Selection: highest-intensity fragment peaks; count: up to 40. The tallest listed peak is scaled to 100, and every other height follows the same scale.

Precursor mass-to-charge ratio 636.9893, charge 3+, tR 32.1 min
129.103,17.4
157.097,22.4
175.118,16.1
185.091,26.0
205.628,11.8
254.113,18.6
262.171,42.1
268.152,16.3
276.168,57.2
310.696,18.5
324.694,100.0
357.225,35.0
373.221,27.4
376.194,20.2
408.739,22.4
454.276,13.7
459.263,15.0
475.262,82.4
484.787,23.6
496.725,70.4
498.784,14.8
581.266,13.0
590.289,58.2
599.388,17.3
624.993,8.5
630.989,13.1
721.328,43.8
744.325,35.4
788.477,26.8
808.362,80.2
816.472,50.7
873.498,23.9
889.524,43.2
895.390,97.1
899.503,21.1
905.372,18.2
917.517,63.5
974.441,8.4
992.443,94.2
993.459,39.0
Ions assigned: 175.12: y1; 376.19: y3; 475.26: y4; 590.29: y5; 721.33: y6; 808.36: y7; 895.39: y8; 992.44: y9; 496.73: y9++; 357.23: b3; 454.28: b4; 276.17: b5++; 324.69: b6++; 373.22: b7++; 816.47: b8; 408.74: b8++; 917.52: b9; 459.26: b9++; 974.44: y9-H2O; 899.50: b9-H2O; 498.78: b10-H2O++; 788.48: a8; 889.52: a9; 630.99: p-H2O+++; 157.10: int PS-CO; 185.09: int PS
Candidate peptides:
  LSRPPPPATPSSMDVNSR	99%
PTMs: none
Monoisotopic mass: 1907.9523 Da
Taxon: Homo sapiens

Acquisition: This one is from Homo sapiens. Proteolysis: trypsin. The fragmentation method was HCD.